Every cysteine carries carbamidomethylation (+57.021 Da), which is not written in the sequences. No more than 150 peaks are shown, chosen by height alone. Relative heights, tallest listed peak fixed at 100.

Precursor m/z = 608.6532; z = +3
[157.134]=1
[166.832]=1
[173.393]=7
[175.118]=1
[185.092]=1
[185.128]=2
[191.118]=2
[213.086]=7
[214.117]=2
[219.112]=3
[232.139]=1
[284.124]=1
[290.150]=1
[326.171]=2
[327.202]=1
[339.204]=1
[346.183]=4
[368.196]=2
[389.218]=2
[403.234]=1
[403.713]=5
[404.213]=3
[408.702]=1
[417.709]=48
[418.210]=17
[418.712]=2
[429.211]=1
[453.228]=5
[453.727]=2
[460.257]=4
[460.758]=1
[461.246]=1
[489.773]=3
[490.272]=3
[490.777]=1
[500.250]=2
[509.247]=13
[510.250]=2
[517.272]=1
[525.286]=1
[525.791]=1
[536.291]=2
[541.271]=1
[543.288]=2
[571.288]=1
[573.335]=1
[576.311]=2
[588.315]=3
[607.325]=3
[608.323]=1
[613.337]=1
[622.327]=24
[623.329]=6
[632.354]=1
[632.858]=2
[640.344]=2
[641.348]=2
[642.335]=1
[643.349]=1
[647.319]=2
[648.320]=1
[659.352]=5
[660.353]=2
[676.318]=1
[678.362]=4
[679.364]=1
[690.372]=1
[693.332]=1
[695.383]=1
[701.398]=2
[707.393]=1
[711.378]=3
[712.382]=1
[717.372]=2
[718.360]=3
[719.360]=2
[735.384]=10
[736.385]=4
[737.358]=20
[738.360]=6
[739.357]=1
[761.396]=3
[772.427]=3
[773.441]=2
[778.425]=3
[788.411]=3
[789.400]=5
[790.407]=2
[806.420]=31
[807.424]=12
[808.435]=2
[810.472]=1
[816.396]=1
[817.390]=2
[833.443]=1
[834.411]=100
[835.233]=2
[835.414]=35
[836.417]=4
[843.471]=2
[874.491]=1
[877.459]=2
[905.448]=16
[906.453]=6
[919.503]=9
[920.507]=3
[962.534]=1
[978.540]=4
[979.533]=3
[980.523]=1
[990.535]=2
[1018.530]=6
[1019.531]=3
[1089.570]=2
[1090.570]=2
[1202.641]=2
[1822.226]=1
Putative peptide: FAAQGFLALAPDLYNGR
How sure: confident
Modifications: none
Formula: C85H126N22O23
Calculated mass: 1822.9366 Da
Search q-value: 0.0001
From protein: Carboxymethylenebutenolidase (clcD1, A0A0D8FWP9)
Measured neutral mass: 1822.938 Da
Peak identities:
| m/z | ion |
|---|---|
| 157.13 | int. LA-28 |
| 175.12 | y(1) |
| 185.09 | int. PD-28 |
| 185.13 | int. LA |
| 191.12 | a(2) |
| 213.09 | int. PD |
| 219.11 | b(2) |
| 232.14 | y(2) |
| 284.12 | int. APD |
| 290.15 | b(3) |
| 326.17 | int. PDL |
| 346.18 | y(3) |
| 389.22 | int. GFLA |
| 408.70 | y(7)-18(2+) |
| 417.71 | y(7)(2+) |
| 418.21 | y(7)(2+) M+1 |
| 418.71 | y(7)(2+) M+2 |
| 453.23 | y(8)(2+) |
| 453.73 | y(8)(2+) M+1 |
| 509.25 | y(4) |
| 510.25 | y(4) M+1 |
| 622.33 | y(5) |
| 623.33 | y(5) M+1 |
| 717.37 | b(7)-18 |
| 718.36 | b(7)-17 |
| 719.36 | b(7)-17 M+1 |
| 735.38 | b(7) |
| 736.39 | b(7) M+1 |
| 737.36 | y(6) |
| 738.36 | y(6) M+1 |
| 739.36 | y(6) M+2 |
| 778.43 | a(8) |
| 788.41 | b(8)-18 |
| 789.40 | b(8)-17 |
| 790.41 | b(8)-17 M+1 |
| 806.42 | b(8) |
| 807.42 | b(8) M+1 |
| 816.40 | y(7)-18 |
| 817.39 | y(7)-17 |
| 834.41 | y(7) |
| 835.41 | y(7) M+1 |
| 836.42 | y(7) M+2 |
| 905.45 | y(8) |
| 906.45 | y(8) M+1 |
| 919.50 | b(9) |
| 920.51 | b(9) M+1 |
| 990.54 | b(10) |
| 1018.53 | y(9) |
| 1019.53 | y(9) M+1 |
| 1089.57 | y(10) |
| 1090.57 | y(10) M+1 |

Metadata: Derived from Ferrimicrobium acidiphilum DSM 19497. Recorded for this sample: run type: fraction series; strain: DSM 19497; material: cells; fraction: basic reverse phase fraction 05. Cleavage enzyme: trypsin. Instrument = Orbitrap Fusion; fragmentation = HCD.